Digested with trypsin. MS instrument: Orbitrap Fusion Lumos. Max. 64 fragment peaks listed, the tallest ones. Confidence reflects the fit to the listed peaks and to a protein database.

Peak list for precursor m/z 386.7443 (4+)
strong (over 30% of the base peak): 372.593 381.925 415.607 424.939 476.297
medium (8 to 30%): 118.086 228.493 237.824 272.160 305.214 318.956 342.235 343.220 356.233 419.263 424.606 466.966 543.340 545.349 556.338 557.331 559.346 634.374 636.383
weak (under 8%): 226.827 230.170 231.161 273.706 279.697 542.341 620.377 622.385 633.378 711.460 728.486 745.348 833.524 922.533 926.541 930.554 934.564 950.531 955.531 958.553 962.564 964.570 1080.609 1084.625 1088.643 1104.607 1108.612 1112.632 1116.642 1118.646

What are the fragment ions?
mz,ion
118.09,y1 +V
272.16,y3 +PG
231.16,b1^2 +(+304.21)-R
711.46,b3 +LH
356.23,b3^2
237.82,b3^3
381.93,b4^3 +K(+304.21)
424.94,b5^3 +E
476.30,b7^3 +PG
305.21,cleaved tag

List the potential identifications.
{"(+304.21)-RLHK(+304.21)EPGV": "85%"}

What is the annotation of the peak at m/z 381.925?
Ion: b4^3. m/z: 381.925. Corresponds to the first 4 residues (RLHK), charge 3+.